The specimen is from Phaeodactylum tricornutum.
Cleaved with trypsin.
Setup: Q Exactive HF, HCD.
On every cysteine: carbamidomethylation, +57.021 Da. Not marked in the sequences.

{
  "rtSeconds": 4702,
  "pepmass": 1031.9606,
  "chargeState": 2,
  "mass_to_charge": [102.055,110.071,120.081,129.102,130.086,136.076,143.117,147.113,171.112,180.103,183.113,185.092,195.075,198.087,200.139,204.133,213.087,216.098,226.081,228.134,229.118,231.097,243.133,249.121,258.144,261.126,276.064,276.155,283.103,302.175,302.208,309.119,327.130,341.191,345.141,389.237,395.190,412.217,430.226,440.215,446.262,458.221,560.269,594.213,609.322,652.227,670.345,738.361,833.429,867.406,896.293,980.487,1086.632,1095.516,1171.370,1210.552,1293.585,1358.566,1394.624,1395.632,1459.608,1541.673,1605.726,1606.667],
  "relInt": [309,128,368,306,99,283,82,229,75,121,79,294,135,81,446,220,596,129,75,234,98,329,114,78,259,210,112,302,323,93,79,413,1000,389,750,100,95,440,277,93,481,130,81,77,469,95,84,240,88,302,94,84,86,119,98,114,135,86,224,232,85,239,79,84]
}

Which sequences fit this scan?
ETNIFTM(ox)DDIEEYGIEK - secure

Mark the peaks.
y1+ = 147.113, y2+ = 276.155, y3+ = 389.237, y4+ = 446.262, y5+ = 609.322, y6+ = 738.361, y7+ = 867.406, y8+ = 980.487, y9+ = 1095.516, y10+ = 1210.552, y13+ = 1605.726, b2+ = 231.097, b3+ = 345.141, b4+ = 458.221, y1-H2O+ = 129.102, y1-NH3+ = 130.086, y2-H2O+ = 258.144, y11-CH4SO+ = 1293.585, y12-CH4SO+ = 1394.624, b2-H2O+ = 213.087, b3-H2O+ = 327.130, b4-H2O+ = 440.215, a1+ = 102.055, a4+ = 430.226, internal-GI-CO = 143.117, internal-GI = 171.112, internal-TN-H2O = 198.087, internal-NI-CO = 200.139, internal-TN = 216.098, internal-NI = 228.134, internal-DI = 229.118, internal-IE = 243.133, internal-FT = 249.121, immonium F = 120.081, immonium Y = 136.076, y12-CH4SO+ iso1 = 1395.632

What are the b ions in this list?
b2, b3 and b4.

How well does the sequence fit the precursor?
theoretical_mz=1031.9617; error=-1.1 ppm.